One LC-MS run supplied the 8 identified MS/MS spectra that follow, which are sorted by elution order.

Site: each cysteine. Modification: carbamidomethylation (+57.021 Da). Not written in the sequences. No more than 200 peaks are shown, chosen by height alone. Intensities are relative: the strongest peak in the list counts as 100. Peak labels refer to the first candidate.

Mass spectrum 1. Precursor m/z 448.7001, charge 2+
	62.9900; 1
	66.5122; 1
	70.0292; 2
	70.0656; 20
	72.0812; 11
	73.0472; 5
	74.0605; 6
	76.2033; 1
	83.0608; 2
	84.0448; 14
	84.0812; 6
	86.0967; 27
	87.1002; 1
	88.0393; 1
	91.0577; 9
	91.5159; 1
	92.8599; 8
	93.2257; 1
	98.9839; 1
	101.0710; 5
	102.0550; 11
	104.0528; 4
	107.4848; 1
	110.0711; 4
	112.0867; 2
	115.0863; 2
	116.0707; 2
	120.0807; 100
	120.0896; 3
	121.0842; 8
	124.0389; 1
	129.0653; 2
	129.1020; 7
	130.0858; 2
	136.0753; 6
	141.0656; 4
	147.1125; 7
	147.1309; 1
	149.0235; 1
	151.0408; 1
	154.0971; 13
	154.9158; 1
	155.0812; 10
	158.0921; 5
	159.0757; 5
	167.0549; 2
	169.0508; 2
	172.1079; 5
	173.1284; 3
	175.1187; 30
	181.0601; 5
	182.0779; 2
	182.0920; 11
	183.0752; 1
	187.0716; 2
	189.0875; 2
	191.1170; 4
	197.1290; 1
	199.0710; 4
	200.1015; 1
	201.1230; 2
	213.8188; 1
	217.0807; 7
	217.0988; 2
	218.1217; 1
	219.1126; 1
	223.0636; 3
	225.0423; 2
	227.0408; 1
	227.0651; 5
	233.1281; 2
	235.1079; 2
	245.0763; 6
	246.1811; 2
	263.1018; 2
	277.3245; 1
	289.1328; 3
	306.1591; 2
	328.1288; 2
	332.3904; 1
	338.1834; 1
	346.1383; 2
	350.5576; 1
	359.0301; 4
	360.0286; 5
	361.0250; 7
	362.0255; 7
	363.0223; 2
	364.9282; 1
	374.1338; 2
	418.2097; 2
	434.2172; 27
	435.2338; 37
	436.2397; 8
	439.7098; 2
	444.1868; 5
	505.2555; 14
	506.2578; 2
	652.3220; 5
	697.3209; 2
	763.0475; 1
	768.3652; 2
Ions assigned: imm(F) 120.0807 | y1+ 175.1187 | y4+ 434.2172 | imm(E-H2O) 84.0448 | y5+ 505.2555 | a1+ 102.0550 | imm(F) isotope 121.0842 | a2+ 217.0807 | b2+ 245.0763 | y6+ 652.3220 | b2-H2O+ 227.0651 | y1-NH3+ 158.0921 | imm(M) 104.0528 | y2-NH3+ 289.1328 | imm(R-NH3) 112.0867 | y5+ isotope 506.2578 | y2+ 306.1591 | b3-H2O+ 374.1338 | imm(D) 88.0393 | int AGA 200.1015
Best match: EDFAGAMR 95%
Bonds covered: 5 of 7; Order taken from the database: E1-D2, G5-A6

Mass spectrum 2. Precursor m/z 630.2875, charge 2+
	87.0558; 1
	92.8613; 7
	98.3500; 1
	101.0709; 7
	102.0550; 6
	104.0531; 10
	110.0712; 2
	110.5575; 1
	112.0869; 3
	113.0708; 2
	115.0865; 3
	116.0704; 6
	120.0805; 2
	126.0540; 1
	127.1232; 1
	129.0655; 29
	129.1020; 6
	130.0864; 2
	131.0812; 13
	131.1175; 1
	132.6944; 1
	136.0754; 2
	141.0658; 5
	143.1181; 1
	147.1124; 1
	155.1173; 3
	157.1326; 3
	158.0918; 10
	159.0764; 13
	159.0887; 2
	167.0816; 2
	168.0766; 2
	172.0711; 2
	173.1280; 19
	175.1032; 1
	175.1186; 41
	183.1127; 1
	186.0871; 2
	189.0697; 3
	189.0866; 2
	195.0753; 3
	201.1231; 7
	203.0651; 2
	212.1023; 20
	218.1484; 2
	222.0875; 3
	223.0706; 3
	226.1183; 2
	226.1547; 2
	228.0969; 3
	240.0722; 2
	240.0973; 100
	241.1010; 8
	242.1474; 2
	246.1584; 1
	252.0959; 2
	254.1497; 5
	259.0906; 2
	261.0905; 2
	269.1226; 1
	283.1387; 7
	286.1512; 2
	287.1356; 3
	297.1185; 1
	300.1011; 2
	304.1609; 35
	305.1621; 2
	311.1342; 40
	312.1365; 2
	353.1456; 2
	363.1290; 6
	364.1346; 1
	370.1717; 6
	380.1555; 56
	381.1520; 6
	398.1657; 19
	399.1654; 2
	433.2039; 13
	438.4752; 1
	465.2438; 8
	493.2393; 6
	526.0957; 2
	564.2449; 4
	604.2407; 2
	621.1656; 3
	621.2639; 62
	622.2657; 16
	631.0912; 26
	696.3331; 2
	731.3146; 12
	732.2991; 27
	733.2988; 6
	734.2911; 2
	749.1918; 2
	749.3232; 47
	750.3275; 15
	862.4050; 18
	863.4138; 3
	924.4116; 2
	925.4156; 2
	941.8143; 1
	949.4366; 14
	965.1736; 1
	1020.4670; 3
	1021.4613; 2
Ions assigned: b2+ 240.0973 | y5+ 621.2639 | b4-H2O+ 380.1555 | y6+ 749.3232 | y1+ 175.1186 | b3+ 311.1342 | y2+ 304.1609 | y6-NH3+ 732.2991 | a2+ 212.1023 | b4+ 398.1657 | int SI-CO 173.1280 | y7+ 862.4050 | y5+ isotope 622.2657 | y6+ isotope 750.3275 | y8+ 949.4366 | int AS-CO 131.0812 | y3+ 433.2039 | int AS 159.0764 | y6-H2O+ 731.3146 | y1-NH3+ 158.0918 | imm(M) 104.0531 | b2+ isotope 241.1010 | imm(Q) 101.0709 | int SI 201.1231 | a3+ 283.1387 | a4+ 370.1717 | imm(E) 102.0550 | y6-NH3+ isotope 733.2988 | b5-H2O+ 493.2393 | int AS-H2O 141.0658 | y4+ 564.2449 | imm(R-NH3) 112.0869 | y2-NH3+ 287.1356 | b2-H2O+ 222.0875 | b2-NH3+ 223.0706 | y9+ 1020.4670 | y7+ isotope 863.4138 | int GM 189.0697 | int QG 186.0871 | b4+ isotope 399.1654 | y5-NH3+ 604.2407 | y2-H2O+ 286.1512 | y2+ isotope 305.1621 | int EE 259.0906 | b3+ isotope 312.1365 | int IQ 242.1474 | b7+ 696.3331 | y9+ isotope 1021.4613 | int ME 261.0905 | int SI-H2O 183.1127
Best match: [Gln->pyro-Glu]-QQASIQGMEER 99%
Bonds covered: 9 of 10; Order taken from the database: Q1-Q2

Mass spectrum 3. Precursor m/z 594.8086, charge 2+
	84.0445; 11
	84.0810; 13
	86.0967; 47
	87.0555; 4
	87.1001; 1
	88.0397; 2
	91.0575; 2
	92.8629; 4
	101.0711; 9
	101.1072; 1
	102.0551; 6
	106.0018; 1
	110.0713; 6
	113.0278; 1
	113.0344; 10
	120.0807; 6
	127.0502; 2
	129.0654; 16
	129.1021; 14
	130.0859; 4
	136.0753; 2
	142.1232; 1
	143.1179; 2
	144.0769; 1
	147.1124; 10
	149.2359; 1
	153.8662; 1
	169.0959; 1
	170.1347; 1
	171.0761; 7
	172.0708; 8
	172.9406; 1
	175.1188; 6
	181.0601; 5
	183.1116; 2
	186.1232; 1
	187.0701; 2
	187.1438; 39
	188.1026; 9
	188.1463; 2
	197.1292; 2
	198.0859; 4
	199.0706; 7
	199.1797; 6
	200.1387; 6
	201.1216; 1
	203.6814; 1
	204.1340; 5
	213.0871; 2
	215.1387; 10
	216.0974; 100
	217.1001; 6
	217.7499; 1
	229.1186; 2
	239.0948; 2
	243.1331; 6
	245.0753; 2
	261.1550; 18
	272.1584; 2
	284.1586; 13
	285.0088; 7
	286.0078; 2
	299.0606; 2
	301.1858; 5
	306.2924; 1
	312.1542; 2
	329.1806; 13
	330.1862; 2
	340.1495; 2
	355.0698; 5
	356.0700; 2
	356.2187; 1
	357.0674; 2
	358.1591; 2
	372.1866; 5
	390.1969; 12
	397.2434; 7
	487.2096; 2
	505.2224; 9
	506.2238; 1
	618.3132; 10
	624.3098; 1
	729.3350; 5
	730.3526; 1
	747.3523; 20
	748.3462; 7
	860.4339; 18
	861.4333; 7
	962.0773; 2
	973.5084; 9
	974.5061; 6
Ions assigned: b2+ 216.0974 | imm(L/I) 86.0967 | y7+ 747.3523 | y3+ 261.1550 | y8+ 860.4339 | y1-H2O+ 129.1021 | imm(K-NH3) 84.0810 | b3+ 329.1806 | y4+ 390.1969 | imm(E-H2O) 84.0445 | y1+ 147.1124 | int IE-CO 215.1387 | y6+ 618.3132 | y9+ 973.5084 | y5+ 505.2224 | a2+ 188.1026 | y8+ isotope 861.4333 | b2-NH3+ 199.0706 | y9+ isotope 974.5061 | b2+ isotope 217.1001 | int IE 243.1331 | imm(E) 102.0551 | y7-H2O+ 729.3350 | y4-H2O+ 372.1866 | y2+ 204.1340 | a3+ 301.1858 | y1-NH3+ 130.0859 | imm(N) 87.0555 | b2-H2O+ 198.0859 | int DE 245.0753 | b3-NH3+ 312.1542 | int ELD-H2O 340.1495 | int ELD 358.1591 | imm(D) 88.0397 | int EG 187.0701 | y5-H2O+ 487.2096 | int LD 229.1186 | b3+ isotope 330.1862 | int IIE 356.2187 | y5+ isotope 506.2238 | imm(L/I) isotope 87.1001 | y2-H2O+ 186.1232 | int LD-CO 201.1216 | imm(K) 101.1072
Best match: TNIIELDEGGK 99%
Bonds covered: 9 of 10; Order taken from the database: T1-N2

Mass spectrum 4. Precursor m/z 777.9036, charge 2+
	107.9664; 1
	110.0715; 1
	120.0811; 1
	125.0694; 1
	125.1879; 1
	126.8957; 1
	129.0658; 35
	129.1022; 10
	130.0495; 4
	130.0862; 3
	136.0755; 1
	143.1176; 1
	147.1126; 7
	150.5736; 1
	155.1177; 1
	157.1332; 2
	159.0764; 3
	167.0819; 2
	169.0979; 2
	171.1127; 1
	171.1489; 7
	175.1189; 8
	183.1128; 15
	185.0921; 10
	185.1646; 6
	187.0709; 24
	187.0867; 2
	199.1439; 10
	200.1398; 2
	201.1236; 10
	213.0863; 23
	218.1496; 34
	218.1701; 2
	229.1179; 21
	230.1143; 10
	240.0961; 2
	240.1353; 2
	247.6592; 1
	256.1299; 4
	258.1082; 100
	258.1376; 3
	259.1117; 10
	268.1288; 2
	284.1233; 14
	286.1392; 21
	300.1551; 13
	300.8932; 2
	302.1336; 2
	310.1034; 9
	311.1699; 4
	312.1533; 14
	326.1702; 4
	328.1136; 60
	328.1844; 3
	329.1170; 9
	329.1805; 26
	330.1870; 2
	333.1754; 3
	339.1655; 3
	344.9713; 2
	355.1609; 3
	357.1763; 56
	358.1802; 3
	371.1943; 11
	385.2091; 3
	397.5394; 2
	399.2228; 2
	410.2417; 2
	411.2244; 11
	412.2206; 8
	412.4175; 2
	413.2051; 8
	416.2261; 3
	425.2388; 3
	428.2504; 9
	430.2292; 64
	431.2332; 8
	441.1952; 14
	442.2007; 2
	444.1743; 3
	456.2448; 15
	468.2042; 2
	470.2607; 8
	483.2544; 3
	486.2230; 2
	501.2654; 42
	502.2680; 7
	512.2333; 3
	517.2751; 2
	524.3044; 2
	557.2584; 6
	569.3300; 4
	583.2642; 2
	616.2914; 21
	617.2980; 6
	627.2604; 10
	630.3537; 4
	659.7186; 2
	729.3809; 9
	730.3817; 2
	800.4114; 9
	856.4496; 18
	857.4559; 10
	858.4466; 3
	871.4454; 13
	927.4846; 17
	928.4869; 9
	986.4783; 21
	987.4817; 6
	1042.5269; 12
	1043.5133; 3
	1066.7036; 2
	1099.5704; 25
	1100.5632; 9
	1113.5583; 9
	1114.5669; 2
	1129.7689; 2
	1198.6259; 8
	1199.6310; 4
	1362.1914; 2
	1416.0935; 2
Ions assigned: b3+ 258.1082 | y4+ 430.2292 | b4+ 357.1763 | y5+ 501.2654 | b2+ 129.0658 | y2+ 218.1496 | a4+ 329.1805 | y11+ 1099.5704 | int GE 187.0709 | int PD 213.0863 | int EV 229.1179 | int GEV 286.1392 | y6+ 616.2914 | y10+ 986.4783 | b5+ 456.2448 | int DAP 284.1233 | int IDA 300.1551 | y9+ 871.4454 | int IDAA 371.1943 | int PD-CO 185.0921 | a3+ 230.1143 | y1-H2O+ 129.1022 | int VV 199.1439 | y2-NH3+ 201.1236 | b3+ isotope 259.1117 | a5+ 428.2504 | y8+ 800.4114 | y7+ 729.3809 | y4-H2O+ 412.2206 | y4+ isotope 431.2332 | y12+ 1198.6259 | y4-NH3+ 413.2051 | int VV-CO 171.1489 | y1+ 147.1126 | y5+ isotope 502.2680 | y10+ isotope 987.4817 | y6+ isotope 617.2980 | b6+ 569.3300 | y12+ isotope 1199.6310 | b4+ isotope 358.1802 | y5-H2O+ 483.2544 | int GE-CO 159.0764 | b4-H2O+ 339.1655 | y1-NH3+ 130.0862 | int GEVV 385.2091 | int APDA 355.1609 | y3+ 333.1754 | int EVV 328.1844 | y7+ isotope 730.3817 | int VIDA 399.2228 | b3-H2O+ 240.0961 | a4+ isotope 330.1870 | int AP 169.0979 | y2-H2O+ 200.1398 | int GEV-H2O 268.1288
Best match: AGEVVIDAAIDAPDAK 99%
Bonds covered: 14 of 15; Order taken from the database: A1-G2

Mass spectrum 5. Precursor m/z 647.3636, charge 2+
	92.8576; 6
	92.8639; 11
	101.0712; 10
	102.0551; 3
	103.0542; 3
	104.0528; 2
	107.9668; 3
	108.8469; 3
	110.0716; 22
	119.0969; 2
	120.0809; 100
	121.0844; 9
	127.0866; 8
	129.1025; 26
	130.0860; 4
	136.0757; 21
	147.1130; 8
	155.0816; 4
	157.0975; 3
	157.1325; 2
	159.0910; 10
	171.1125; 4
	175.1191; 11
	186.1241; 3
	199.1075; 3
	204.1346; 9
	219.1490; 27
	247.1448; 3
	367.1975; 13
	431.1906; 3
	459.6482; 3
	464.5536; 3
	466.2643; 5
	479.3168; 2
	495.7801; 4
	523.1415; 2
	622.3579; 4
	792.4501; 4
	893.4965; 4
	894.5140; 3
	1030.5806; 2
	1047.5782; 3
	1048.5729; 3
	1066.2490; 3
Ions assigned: imm(F) 120.0809 | a2+ 219.1490 | y1-H2O+ 129.1025 | imm(Y) 136.0757 | y3+ 367.1975 | y2+ 204.1346 | imm(F) isotope 121.0844 | y1+ 147.1130 | int GP-CO 127.0866 | y4+ 466.2643 | y9+ 893.4965 | y10++ 495.7801 | int GI 171.1125 | int GP 155.0816 | y8+ 792.4501 | y6+ 622.3579 | y1-NH3+ 130.0860 | int PT 199.1075 | y11+ 1047.5782 | y2-H2O+ 186.1241 | b2+ 247.1448 | y11+ isotope 1048.5729 | int GV 157.0975
Best match: VFGPTGIGVVYGK 99%
Bonds covered: 9 of 12; Order taken from the database: V1-F2, G6-I7, G8-V9

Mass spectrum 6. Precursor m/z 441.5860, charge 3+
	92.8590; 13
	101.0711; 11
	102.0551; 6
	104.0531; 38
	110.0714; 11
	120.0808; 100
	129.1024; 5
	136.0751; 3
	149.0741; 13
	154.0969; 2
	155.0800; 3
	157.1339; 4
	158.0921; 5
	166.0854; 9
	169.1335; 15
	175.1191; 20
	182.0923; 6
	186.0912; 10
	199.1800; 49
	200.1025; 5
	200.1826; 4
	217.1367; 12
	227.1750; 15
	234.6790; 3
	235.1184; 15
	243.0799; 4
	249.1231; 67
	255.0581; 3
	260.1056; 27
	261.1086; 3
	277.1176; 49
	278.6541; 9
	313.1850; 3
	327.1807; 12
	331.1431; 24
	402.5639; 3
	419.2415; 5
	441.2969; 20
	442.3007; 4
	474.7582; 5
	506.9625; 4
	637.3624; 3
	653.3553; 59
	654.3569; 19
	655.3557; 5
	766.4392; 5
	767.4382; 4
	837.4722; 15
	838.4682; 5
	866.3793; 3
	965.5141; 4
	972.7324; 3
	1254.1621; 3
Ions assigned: y5+ 653.3553 | a2+ 199.1800 | imm(M) 104.0531 | int MQA 331.1431 | y1+ 175.1191 | y5+ isotope 654.3569 | b2+ 227.1750 | y7+ 837.4722 | y5++ 327.1807 | imm(Q) 101.0711 | imm(H) 110.0714 | y4++ 278.6541 | y6+ 766.4392 | y8-NH3++ 474.7582 | y7+ isotope 838.4682 | y3+ 419.2415 | y1-NH3+ 158.0921 | y5+ 2nd isotope 655.3557 | a2+ isotope 200.1826 | y6+ isotope 767.4382 | int QAL 313.1850
Best match: ILMQALPHMLR 99%
Bonds covered: 7 of 10; Order taken from the database: M3-Q4, M9-L10

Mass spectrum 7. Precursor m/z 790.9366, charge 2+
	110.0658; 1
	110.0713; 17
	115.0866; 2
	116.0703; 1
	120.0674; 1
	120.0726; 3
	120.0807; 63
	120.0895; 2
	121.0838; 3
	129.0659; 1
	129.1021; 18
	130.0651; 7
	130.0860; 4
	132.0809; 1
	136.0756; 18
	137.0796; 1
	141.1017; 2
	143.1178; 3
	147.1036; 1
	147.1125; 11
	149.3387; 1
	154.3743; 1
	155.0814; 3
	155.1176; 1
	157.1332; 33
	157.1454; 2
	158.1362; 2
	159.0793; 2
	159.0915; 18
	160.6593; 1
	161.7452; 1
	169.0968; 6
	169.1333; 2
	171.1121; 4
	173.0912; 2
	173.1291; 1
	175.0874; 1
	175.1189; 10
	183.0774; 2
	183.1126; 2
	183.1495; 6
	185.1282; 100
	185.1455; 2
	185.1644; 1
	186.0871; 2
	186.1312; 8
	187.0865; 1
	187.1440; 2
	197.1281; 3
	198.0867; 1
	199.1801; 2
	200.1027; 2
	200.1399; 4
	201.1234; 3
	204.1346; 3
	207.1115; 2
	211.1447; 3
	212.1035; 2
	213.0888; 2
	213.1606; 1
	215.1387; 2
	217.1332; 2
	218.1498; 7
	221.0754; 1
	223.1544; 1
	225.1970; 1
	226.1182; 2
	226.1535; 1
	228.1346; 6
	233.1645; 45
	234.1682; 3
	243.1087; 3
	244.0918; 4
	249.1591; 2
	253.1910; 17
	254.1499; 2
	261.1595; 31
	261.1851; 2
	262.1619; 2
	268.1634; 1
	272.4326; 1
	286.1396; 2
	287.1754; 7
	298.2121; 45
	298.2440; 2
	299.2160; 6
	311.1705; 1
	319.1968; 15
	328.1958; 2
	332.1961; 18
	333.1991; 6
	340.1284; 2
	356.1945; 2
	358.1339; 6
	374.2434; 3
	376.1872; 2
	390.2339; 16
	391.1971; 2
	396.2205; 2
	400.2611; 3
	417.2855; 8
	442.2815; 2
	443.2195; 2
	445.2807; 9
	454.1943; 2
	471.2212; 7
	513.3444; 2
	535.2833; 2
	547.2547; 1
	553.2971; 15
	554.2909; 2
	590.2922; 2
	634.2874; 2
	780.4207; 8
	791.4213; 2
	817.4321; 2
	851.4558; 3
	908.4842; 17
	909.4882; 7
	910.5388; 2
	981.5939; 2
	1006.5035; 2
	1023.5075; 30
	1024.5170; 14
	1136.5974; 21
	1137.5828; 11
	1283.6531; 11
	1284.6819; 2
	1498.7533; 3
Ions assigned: b2+ 185.1282 | imm(F) 120.0807 | b3+ 298.2121 | int LF-CO 233.1645 | a2+ 157.1332 | int LF 261.1595 | y10+ 1023.5075 | y11+ 1136.5974 | y1-H2O+ 129.1021 | int ALF 332.1961 | imm(Y) 136.0756 | y9+ 908.4842 | y4+ 390.2339 | y5+ 553.2971 | y3+ 319.1968 | y10+ isotope 1024.5170 | y1+ 147.1125 | y12+ 1283.6531 | b4+ 445.2807 | a4+ 417.2855 | y7+ 780.4207 | y9+ isotope 909.4882 | y2+ 218.1498 | int ALF isotope 333.1991 | int NL 228.1346 | b3+ isotope 299.2160 | int DGAN 358.1339 | int DGA 244.0918 | y1-NH3+ 130.0860 | y2-H2O+ 200.1399 | int GAN 243.1087 | int LFI 374.2434 | int LF-CO isotope 234.1682 | y8+ 851.4558 | imm(F) isotope 121.0838 | int AT-H2O 155.0814 | y2-NH3+ 201.1234 | int LF isotope 262.1619 | int AN 186.0871 | int GANL 356.1945 | int IDG 286.1396 | a2+ isotope 158.1362 | int FID 376.1872 | int AT 173.0912 | int NLY 391.1971 | y5-H2O+ 535.2833 | int GA 129.0659 | imm(Y) isotope 137.0796
Best match: IALFIDGANLYATAK 99%
Bonds covered: 12 of 14; Order taken from the database: I1-A2, N9-L10

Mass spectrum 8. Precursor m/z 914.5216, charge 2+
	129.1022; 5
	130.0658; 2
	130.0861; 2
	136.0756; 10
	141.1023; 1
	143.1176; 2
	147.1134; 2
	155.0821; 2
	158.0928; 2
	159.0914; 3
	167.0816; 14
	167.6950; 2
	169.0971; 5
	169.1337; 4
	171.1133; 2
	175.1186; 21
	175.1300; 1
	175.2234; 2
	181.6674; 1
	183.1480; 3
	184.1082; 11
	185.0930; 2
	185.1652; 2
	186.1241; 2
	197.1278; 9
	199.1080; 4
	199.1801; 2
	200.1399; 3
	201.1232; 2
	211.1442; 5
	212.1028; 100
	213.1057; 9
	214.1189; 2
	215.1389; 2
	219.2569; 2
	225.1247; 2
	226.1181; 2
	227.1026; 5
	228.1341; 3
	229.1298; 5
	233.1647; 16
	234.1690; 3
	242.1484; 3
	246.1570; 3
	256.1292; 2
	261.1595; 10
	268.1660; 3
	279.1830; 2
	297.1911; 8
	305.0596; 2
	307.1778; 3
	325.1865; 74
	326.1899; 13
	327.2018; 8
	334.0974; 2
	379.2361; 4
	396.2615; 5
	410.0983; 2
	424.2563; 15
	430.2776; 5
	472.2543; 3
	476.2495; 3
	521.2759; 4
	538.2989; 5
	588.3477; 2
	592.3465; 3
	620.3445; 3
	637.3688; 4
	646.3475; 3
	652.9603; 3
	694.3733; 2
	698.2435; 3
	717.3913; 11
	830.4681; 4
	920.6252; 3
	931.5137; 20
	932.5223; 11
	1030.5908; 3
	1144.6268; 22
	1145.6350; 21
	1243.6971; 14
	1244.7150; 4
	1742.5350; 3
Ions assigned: int LPN 325.1865 | y11+ 1144.6268 | y11+ isotope 1145.6350 | y1+ 175.1186 | y9+ 931.5137 | a2+ 233.1647 | int PNLV 424.2563 | y12+ 1243.6971 | int LPN isotope 326.1899 | y9+ isotope 932.5223 | y7+ 717.3913 | b2+ 261.1595 | int NLV 327.2018 | y2-NH3+ 229.1298 | y4+ 430.2776 | int PNLVN 538.2989 | y8+ 830.4681 | int PNLVNV 637.3688 | y6+ 646.3475 | y10+ 1030.5908 | y2+ 246.1570 | a2+ isotope 234.1690 | b4+ 472.2543 | y1-NH3+ 158.0928
Best match: FLPNLVNVTLASEALAR 99%
Bonds covered: 12 of 16; Order taken from the database: F1-L2, P3-N4, S12-E13, A14-L15

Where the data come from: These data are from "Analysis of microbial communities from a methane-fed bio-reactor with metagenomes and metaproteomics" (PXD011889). Sample details: organism: bioreactor microbial community (Methylocystis, Pseudoxanthomonas, Meiothermus); treatment: methane with selenate as electron acceptor. Digested with trypsin. Precursors were fragmented using HCD; instrument: Q Exactive Plus.